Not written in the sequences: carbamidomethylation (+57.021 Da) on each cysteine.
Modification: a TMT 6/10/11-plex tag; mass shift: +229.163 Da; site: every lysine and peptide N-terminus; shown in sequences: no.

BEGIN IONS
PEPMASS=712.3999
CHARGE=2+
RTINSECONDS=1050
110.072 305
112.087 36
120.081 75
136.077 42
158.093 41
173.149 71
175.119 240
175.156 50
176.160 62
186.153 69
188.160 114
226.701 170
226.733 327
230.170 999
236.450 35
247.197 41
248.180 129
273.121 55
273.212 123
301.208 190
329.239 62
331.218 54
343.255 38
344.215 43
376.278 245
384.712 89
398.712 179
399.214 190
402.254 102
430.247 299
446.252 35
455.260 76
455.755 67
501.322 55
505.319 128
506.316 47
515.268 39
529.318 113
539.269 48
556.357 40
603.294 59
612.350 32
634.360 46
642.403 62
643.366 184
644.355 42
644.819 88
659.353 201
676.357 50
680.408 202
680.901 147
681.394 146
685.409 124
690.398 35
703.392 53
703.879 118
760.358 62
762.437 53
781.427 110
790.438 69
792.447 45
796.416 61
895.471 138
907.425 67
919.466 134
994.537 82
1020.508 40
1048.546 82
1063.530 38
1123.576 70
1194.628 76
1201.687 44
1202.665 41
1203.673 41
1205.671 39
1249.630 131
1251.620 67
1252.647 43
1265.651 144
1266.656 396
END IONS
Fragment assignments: 376.278: y1 +K; 505.319: y2 +E; 634.360: y3 +E; 781.427: y4 +F; 895.471: y5 +N; 994.537: y6 +V; 1123.576: y7 +E; 301.208: b1 +A; 430.247: b2 +E; 529.318: b3 +V; 643.366: b4 +N; 790.438: b5 +F; 919.466: b6 +E; 273.212: a1; 402.254: a2; 501.322: a3; 762.437: a5; 703.392: parent-18(2+); 703.879: parent-17(2+); 120.081: imm(F); 230.170: tag ion; 506.316: y2 isotope
Possible identities:
- AEVNFEEK | very strong, 99%
Modified residues: only the fixed ones | Chemical formula: C58[13C]8H104N12[15N]2O20 | Theoretical neutral mass: 1422.7760 Da | Error: +6.5 ppm | Matched intensity: 39% | Cleavages seen: 7 of 7 | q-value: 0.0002 | Neutral mass: 1422.785 Da

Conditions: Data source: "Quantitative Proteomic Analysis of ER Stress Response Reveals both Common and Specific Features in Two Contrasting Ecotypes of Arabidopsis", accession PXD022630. Sample origin: Arabidopsis thaliana. Experimental condition: material: whole seedlings. Digestion of the proteins employed trypsin. The instrument was Q Exactive, and the fragmentation method was HCD.